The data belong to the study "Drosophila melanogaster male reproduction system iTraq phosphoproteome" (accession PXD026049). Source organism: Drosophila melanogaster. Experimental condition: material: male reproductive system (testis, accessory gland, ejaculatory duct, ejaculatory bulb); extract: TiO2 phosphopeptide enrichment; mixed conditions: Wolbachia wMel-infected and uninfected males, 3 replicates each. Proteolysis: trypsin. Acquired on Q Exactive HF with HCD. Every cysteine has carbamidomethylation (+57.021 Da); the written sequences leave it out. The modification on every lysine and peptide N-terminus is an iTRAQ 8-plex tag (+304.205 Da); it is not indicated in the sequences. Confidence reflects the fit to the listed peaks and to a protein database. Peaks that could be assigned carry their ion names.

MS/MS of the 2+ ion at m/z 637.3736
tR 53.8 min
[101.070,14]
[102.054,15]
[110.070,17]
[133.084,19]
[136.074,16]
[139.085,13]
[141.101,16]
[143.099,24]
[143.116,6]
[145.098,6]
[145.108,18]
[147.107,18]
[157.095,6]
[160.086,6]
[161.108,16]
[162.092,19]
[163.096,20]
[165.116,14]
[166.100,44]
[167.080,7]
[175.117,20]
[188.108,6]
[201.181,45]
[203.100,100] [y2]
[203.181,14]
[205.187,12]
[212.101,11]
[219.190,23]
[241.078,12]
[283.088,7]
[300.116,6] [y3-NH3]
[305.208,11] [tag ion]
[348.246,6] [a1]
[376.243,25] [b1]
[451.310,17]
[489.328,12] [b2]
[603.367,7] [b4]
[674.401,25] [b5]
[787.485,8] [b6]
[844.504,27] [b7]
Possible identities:
* ALGGALGINPS - 99%
PTMs: only the fixed ones
Formula: C49[13C]7H96N15[15N]O17
Matched intensity: 32%
Backbone bonds with an ion: 7 of 10
Measured neutral mass: 1272.733 Da
Residues the ladder does not order: I8-N9, P10-S11